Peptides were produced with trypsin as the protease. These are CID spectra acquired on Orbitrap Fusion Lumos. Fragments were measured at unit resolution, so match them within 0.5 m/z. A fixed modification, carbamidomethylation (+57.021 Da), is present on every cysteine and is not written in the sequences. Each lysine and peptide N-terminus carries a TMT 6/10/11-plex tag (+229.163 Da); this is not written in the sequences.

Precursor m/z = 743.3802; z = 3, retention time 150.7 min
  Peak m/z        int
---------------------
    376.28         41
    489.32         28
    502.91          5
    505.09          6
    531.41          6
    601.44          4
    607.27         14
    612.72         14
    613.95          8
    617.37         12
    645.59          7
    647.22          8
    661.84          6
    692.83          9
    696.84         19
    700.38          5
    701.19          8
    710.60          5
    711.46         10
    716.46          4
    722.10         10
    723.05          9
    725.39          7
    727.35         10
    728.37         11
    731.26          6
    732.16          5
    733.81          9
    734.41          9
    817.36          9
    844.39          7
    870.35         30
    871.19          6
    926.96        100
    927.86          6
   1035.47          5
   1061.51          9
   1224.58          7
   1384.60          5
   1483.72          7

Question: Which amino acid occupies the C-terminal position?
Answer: K = lysine.

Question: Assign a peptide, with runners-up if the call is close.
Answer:
#1 M(ox)TEPIDEYCVQQLK - 0.98

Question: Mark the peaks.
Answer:
376.28 → y1 +K
489.32 → y2 +L
617.37 → y3 +Q
844.39 → y5 +VQ
502.91 → y6^2 +C
607.27 → b3 +M(ox)TE
817.36 → b5 +PI
1061.51 → b7 +DE
531.41 → b7^2
1224.58 → b8 +Y
612.72 → b8^2
1384.60 → b9 +C
692.83 → b9^2
1483.72 → b10 +V
870.35 → b12^2 +QQ
727.35 → y4-H2O
728.37 → y4-NH3
733.81 → b10-H2O^2 or b10-NH3^2
926.96 → b13^2 or y13^2

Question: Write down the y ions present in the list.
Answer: y1, y2, y3, y5 and y6.

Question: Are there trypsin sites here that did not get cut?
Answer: There are none.